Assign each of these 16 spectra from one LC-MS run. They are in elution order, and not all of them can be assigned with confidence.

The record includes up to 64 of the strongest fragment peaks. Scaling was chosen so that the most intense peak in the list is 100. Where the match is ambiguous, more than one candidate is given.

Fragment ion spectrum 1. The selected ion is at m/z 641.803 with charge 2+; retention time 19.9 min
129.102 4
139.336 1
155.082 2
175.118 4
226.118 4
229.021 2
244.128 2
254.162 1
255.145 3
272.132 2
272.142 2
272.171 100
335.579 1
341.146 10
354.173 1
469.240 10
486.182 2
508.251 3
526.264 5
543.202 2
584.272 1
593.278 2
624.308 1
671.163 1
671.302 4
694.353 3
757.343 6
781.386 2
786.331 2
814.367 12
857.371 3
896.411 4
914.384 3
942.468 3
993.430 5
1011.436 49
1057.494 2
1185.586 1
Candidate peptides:
* PGADKGPASDDPR (0.99)
Molecular formula: C52H83N17O21 | Backbone bonds with an ion: 11 of 12 | Observed mass: 1281.591 Da
Assignments: {"272.171": "y2", "1011.436": "b11", "814.367": "y8", "341.146": "b4", "469.240": "b5", "757.343": "y7", "526.264": "b6", "993.430": "b11-H2O", "226.118": "b3", "175.118": "y1", "896.411": "b10", "942.468": "y9", "255.145": "y2-NH3", "694.353": "b8", "508.251": "b6-H2O", "155.082": "b2", "593.278": "y12 2+", "1057.494": "y10", "781.386": "b9", "486.182": "int. PASDD", "244.128": "int. DK", "254.162": "y2-H2O", "584.272": "y12-H2O 2+"}

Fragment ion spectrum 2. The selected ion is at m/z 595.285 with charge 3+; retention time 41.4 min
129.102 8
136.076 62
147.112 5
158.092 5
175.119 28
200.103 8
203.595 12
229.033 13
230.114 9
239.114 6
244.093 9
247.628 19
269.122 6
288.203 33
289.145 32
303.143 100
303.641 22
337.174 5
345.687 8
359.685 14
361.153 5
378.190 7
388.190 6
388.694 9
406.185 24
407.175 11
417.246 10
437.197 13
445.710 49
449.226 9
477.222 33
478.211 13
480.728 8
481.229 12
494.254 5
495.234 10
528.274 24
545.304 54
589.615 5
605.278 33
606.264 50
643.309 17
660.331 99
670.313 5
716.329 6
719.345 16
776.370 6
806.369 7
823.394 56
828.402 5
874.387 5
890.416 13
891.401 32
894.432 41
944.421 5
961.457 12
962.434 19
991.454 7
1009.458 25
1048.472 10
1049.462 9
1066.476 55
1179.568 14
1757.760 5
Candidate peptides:
* QAS[Dehydrated]HAQLGDAYDQEIR (0.75)
Observed mass: 1782.833 Da
Assignments: {"303.143": "b6 2+", "660.331": "y5", "136.076": "immonium Y", "823.394": "y6", "1066.476": "y9", "545.304": "y4", "445.710": "b9 2+", "894.432": "y7", "605.278": "b6", "477.222": "b5", "288.203": "y2", "175.119": "y1", "1009.458": "y8", "406.185": "b4", "528.274": "y4-NH3", "643.309": "y5-NH3", "359.685": "b7 2+", "1179.568": "y10", "437.197": "b9-NH3 2+", "890.416": "b9", "481.229": "b10 2+", "961.457": "b10", "203.595": "b4 2+", "1048.472": "y9-H2O", "417.246": "y3", "449.226": "a5", "1049.462": "y9-NH3", "244.093": "int. DQ", "200.103": "b2", "378.190": "a4", "991.454": "y8-H2O", "806.369": "y6-NH3", "269.122": "b3", "239.114": "b5 2+", "158.092": "y1-NH3", "589.615": "p-NH3 3+", "944.421": "b10-NH3", "828.402": "y15 2+"}

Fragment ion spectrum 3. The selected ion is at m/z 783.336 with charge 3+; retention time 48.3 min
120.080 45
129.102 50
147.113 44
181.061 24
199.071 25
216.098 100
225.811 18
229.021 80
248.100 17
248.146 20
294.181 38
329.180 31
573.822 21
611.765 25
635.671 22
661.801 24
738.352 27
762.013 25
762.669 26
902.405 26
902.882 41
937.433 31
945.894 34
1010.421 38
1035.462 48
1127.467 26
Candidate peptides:
* SQLESHSDQN[Deamidated]M[Oxidation]HQAEEWFK (0.80)
* SQLESHSDQ[Deamidated]NM[Oxidation]HQAEEWFK (0.05)
Same sequence; the site is what is uncertain.
Observed mass: 2346.986 Da
Assignments (best match): {"216.098": "b2", "129.102": "y1-H2O", "120.080": "immonium F", "147.113": "y1", "294.181": "y2", "1010.421": "y16 2+", "945.894": "y15 2+", "329.180": "b3", "937.433": "y7", "738.352": "y5", "1127.467": "b10", "199.071": "b2-NH3"}

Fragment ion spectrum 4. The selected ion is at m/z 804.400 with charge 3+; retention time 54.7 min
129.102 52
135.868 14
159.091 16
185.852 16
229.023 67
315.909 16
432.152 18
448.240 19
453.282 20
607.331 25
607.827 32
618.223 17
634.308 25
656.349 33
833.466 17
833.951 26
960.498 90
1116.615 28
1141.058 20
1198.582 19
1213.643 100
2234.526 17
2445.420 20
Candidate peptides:
* MGQN[Deamidated]GQEPVKQPGVGVGLADTEAK (0.85)
Molecular formula: C101H167N29O37S | Backbone bonds with an ion: 6 of 23 | Observed mass: 2410.178 Da
Assignments: {"1213.643": "y13", "960.498": "y10", "129.102": "y1-H2O", "607.827": "y13 2+ iso1", "634.308": "y6", "607.331": "y13 2+", "453.282": "int. PVKQ", "448.240": "y4", "432.152": "b4", "833.466": "y17 2+"}

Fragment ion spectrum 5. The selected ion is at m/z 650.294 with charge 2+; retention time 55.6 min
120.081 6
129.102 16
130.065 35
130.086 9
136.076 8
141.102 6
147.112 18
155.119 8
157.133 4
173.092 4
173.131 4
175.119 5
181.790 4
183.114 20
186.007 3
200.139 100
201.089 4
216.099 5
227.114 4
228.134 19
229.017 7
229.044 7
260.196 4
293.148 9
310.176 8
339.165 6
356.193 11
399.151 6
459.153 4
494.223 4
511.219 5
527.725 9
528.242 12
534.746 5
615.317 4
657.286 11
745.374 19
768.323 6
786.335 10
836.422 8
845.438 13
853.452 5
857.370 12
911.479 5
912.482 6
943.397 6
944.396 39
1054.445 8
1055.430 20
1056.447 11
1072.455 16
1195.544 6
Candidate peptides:
* NLQSAEEW[Dioxidation]YK (0.90)
Molecular formula: C57H82N14O21 | Backbone bonds with an ion: 8 of 9 | Observed mass: 1298.573 Da
Assignments: {"200.139": "a2", "944.396": "y7", "1055.430": "y8-NH3", "228.134": "b2", "147.112": "y1", "1072.455": "y8", "129.102": "y1-H2O", "528.242": "y3", "857.370": "y6", "356.193": "b3", "657.286": "y4", "786.335": "y5", "527.725": "y8-H2O 2+", "293.148": "y2-NH3", "130.086": "y1-NH3", "136.076": "immonium Y", "1054.445": "y8-H2O", "310.176": "y2", "768.323": "y5-H2O", "339.165": "b3-NH3", "216.099": "int. QS", "511.219": "y3-NH3"}

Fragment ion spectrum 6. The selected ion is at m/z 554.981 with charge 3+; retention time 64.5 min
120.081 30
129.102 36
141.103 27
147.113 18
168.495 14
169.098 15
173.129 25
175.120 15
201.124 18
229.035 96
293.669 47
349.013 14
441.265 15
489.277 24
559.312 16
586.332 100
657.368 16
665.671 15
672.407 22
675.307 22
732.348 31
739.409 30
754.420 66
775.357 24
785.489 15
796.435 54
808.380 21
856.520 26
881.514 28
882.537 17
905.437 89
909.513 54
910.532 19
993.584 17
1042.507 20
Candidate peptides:
* ASVRPLN[Deamidated]GLPAPGGLSR (0.85)
Molecular formula: C72H123N23O22 | Backbone bonds with an ion: 7 of 16 | Observed mass: 1661.921 Da
Assignments: {"586.332": "y6", "754.420": "y8", "796.435": "b8", "909.513": "b9", "293.669": "y6 2+", "739.409": "b7", "881.514": "a9", "489.277": "y5", "657.368": "y7", "175.120": "y1"}

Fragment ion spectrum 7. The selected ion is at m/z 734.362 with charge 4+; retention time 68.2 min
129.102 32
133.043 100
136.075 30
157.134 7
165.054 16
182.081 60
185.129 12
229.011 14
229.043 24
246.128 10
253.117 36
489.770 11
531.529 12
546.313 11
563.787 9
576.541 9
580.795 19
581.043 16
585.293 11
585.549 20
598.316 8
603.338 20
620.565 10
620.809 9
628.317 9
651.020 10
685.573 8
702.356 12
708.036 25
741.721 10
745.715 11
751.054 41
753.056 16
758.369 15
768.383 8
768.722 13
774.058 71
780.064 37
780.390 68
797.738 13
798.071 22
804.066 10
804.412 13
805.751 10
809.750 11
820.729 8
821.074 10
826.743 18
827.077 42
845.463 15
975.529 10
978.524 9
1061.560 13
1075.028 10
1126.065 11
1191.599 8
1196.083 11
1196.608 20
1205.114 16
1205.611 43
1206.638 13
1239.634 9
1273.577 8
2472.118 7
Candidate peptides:
* NSKPVHTTILNPHIHLM[Oxidation]GDESAC[Carbamidomethyl]IAY (0.90)
Molecular formula: C127H200N36O40S2 | Backbone bonds with an ion: 11 of 25 | Observed mass: 2933.419 Da
Assignments: {"133.043": "immonium C(cam)", "182.081": "y1", "1205.611": "b22 2+ iso1", "751.054": "b20 3+", "780.064": "b21 3+", "253.117": "y2", "136.075": "immonium Y", "708.036": "b19 3+", "1196.608": "b22-NH3 2+", "603.338": "b11 2+", "1205.114": "b22 2+", "845.463": "b15 2+", "1061.560": "b19 2+", "546.313": "b10 2+", "489.770": "b9 2+", "1196.083": "b22-H2O 2+", "1126.065": "b20 2+", "975.529": "b17 2+", "978.524": "b9"}

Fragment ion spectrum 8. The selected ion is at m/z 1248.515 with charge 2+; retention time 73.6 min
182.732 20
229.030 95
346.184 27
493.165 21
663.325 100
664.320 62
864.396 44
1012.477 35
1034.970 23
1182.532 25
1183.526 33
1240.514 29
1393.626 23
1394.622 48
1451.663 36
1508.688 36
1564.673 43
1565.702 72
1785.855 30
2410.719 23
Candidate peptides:
* GFGDGYN[Deamidated]GYGGGPGGGNFGGSPGYGGGR (0.50)
* GFGDGYNGYGGGPGGGN[Deamidated]FGGSPGYGGGR (0.05)
Same sequence; the site is what is uncertain.
Observed mass: 2495.015 Da
Assignments (best match): {"663.325": "y7", "864.396": "y10", "1183.526": "y13 iso1", "346.184": "y4", "1182.532": "y13", "1393.626": "y16"}

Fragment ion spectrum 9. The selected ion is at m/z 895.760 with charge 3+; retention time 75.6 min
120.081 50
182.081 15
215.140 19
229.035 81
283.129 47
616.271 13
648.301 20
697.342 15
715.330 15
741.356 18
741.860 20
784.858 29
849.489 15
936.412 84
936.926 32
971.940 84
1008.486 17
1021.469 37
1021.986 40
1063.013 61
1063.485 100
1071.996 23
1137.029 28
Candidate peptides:
* SRQELEQHSVDTASTSDAVTFITY (0.90)
Molecular formula: C114H177N31O44 | Backbone bonds with an ion: 9 of 23 | Observed mass: 2684.258 Da
Assignments: {"1063.485": "b20-NH3 2+", "936.412": "b17 2+", "971.940": "b18 2+", "120.081": "immonium F", "283.129": "y2", "1021.469": "b19 2+", "784.858": "b14 2+", "1137.029": "b21-NH3 2+", "1071.996": "b20 2+", "741.860": "b13 2+ iso1", "215.140": "int. IT", "741.356": "b13 2+", "1008.486": "b8", "182.081": "y1"}

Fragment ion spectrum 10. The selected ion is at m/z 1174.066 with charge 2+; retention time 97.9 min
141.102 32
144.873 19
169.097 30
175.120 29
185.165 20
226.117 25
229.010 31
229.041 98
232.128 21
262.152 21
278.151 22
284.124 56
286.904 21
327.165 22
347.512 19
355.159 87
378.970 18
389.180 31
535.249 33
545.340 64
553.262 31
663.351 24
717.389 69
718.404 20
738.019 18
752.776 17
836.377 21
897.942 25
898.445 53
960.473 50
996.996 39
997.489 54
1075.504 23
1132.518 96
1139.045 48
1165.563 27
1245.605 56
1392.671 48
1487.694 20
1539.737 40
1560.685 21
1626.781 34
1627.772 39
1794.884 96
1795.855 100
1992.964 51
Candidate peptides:
* APGEPTPASFFIGDQN[Deamidated]GDAVLSR (0.98)
Molecular formula: C103H155N27O36 | Backbone bonds with an ion: 15 of 22 | Observed mass: 2346.117 Da
Assignments: {"1794.884": "y17", "1132.518": "y11", "355.159": "b4", "717.389": "y7", "545.340": "y5", "284.124": "int. PGE", "1245.605": "y12", "997.489": "y19 2+ iso1", "898.445": "y17 2+ iso1", "1992.964": "y19", "960.473": "y9", "1392.671": "y13", "1539.737": "y14", "1627.772": "y15 iso1", "996.996": "y19 2+", "1626.781": "y15", "535.249": "b6-H2O", "141.102": "a2", "553.262": "b6", "169.097": "b2", "175.120": "y1", "1165.563": "p-NH3 2+", "226.117": "b3", "897.942": "y17 2+", "663.351": "int. PASFFI", "1075.504": "y10", "327.165": "a4", "262.152": "y2"}

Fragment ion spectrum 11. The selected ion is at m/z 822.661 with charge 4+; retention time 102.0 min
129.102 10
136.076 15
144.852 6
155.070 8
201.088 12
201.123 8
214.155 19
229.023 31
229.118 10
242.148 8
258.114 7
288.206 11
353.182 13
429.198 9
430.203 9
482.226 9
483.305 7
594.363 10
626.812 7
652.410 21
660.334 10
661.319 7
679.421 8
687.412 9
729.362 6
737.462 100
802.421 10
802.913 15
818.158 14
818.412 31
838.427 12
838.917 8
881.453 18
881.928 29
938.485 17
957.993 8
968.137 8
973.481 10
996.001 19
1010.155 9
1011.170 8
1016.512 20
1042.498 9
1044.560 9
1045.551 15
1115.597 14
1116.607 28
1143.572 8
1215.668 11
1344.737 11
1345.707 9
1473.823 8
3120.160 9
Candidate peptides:
* QLQELEDKQNADISAMQDTINKLEN[Deamidated]ELR (0.50)
* QLQELEDKQNADISAMQDTIN[Deamidated]KLENELR (0.35)
Same sequence; the site is what is uncertain.
Observed mass: 3286.615 Da
Assignments (best match): {"818.412": "p-NH3 4+", "996.001": "y17 2+", "214.155": "a2", "938.485": "y16 2+", "802.913": "y13 2+", "818.158": "p-H2O 4+", "353.182": "b3-NH3", "838.427": "y14 2+", "288.206": "y2", "973.481": "y25 3+", "482.226": "b4-NH3", "1345.707": "y11", "242.148": "b2", "1143.572": "y20-H2O 2+", "661.319": "y5"}

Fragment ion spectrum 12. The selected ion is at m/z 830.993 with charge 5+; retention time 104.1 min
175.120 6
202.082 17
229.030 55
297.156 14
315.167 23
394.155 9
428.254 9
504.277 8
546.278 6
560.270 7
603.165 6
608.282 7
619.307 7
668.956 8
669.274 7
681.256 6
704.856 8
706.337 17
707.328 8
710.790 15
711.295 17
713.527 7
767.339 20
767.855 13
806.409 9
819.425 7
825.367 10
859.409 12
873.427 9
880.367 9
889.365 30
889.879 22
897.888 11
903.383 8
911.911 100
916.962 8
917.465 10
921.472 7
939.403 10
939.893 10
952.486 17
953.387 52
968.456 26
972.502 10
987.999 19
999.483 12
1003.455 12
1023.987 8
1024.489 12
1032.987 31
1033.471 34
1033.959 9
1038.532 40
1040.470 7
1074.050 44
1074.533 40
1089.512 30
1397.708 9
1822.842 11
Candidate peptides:
* C[Pyro-carbamidomethyl]IHSGTDETHLADLEDQVATAAAQVHHAELQISDIESR (0.35)
Observed mass: 4149.929 Da
Assignments: {"953.387": "b17 2+", "1074.050": "y20 2+", "1038.532": "y19 2+", "889.365": "b16 2+", "315.167": "int. ATAA", "767.339": "b14 2+", "987.999": "y18 2+", "952.486": "y17 2+", "706.337": "y6", "711.295": "b13 2+ iso1", "710.790": "b13 2+", "917.465": "y16 2+ iso1", "1397.708": "y12", "394.155": "b3", "873.427": "y24 3+", "880.367": "b16-H2O 2+", "916.962": "y16 2+", "504.277": "y4", "668.956": "b18 3+", "819.425": "y7", "619.307": "y5", "175.120": "y1"}

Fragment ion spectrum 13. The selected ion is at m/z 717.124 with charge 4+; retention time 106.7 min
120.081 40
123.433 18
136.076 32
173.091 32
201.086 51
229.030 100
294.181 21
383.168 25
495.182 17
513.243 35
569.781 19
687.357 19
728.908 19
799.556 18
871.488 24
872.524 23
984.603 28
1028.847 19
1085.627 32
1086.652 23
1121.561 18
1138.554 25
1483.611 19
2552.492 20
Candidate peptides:
* AEPFENHSALEIAEQLTLLDHLVFK via the M+1 peak (0.30)
* AEPFENHSALEIAEQ[Deamidated]LTLLDHLVFK (0.20)
* AEPFEN[Deamidated]HSALEIAEQLTLLDHLVFK (0.15)
Either deamidation, or the instrument picked a heavier isotope.
Observed mass: 2864.467 Da (M+1 peak)
Assignments (best match): {"201.086": "b2", "120.081": "immonium F", "173.091": "a2", "1085.627": "y9", "984.603": "y8", "871.488": "y7", "294.181": "y2"}

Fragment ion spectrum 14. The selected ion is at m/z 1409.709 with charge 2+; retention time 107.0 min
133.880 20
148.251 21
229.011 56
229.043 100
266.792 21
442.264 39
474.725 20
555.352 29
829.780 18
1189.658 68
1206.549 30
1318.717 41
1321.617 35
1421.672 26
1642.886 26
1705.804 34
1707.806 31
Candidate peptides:
* VISAALLEDTVGEVVDVNEC[Carbamidomethyl]DLSIEK via the M+1 peak (0.60)
Observed mass: 2817.403 Da (M+1 peak)
Assignments: {"442.264": "b5", "1321.617": "y11", "1705.804": "y15", "1206.549": "y10", "555.352": "b6"}

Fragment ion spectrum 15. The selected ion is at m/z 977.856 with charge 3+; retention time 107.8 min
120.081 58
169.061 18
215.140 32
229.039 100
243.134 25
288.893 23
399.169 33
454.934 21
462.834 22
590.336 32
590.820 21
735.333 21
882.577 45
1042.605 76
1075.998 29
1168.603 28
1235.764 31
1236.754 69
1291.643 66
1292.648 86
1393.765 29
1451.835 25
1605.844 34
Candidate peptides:
* C[Pyro-carbamidomethyl]IAALISSRPDLLPDFHC[Carbamidomethyl]TLAPVLIR (0.35)
Observed mass: 2930.546 Da
Assignments: {"1042.605": "y9", "120.081": "immonium F", "882.577": "y8", "1605.844": "b15", "399.169": "b4", "590.336": "y10 2+", "1393.765": "b13"}

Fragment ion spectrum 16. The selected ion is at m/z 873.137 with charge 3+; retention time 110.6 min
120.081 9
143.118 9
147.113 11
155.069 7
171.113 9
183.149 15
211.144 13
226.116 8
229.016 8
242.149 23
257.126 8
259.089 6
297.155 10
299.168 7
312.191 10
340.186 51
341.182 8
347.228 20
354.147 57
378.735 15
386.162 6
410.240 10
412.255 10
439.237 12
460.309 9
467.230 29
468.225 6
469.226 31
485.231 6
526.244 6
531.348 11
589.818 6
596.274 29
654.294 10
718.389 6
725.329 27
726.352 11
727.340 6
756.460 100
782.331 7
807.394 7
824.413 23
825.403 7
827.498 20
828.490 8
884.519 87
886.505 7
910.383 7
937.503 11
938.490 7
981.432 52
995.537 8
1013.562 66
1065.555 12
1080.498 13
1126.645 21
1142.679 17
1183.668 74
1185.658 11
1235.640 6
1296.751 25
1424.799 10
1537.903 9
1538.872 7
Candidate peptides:
* C[Pyro-carbamidomethyl]LPLEEGQAVLQLGIEGAPQALSIK (0.70)
Observed mass: 2616.389 Da
Assignments: {"756.460": "y7", "884.519": "y9", "1183.668": "y12", "1013.562": "y10", "354.147": "b3", "981.432": "b9", "340.186": "int. PLE", "469.226": "int. PLEE", "467.230": "b4", "596.274": "b5", "1296.751": "y13", "242.149": "int. LQ", "1126.645": "y11", "827.498": "y8", "347.228": "y3", "183.149": "int. LP-CO", "378.735": "y7 2+", "211.144": "int. LP", "1080.498": "b10", "439.237": "a4", "531.348": "y5", "147.113": "y1", "297.155": "int. APQ", "412.255": "int. QAVL", "410.240": "int. PQAL", "1424.799": "y14", "171.113": "int. AV", "1537.903": "y15", "460.309": "y4", "143.118": "int. AV-CO", "257.126": "int. GQA", "226.116": "int. PQ", "299.168": "int. QAV", "782.331": "b7"}

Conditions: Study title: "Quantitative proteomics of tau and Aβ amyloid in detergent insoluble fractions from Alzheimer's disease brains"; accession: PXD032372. The biological material was derived from Homo sapiens. Enzyme: trypsin. Fragmentation: HCD; instrument: Orbitrap Eclipse.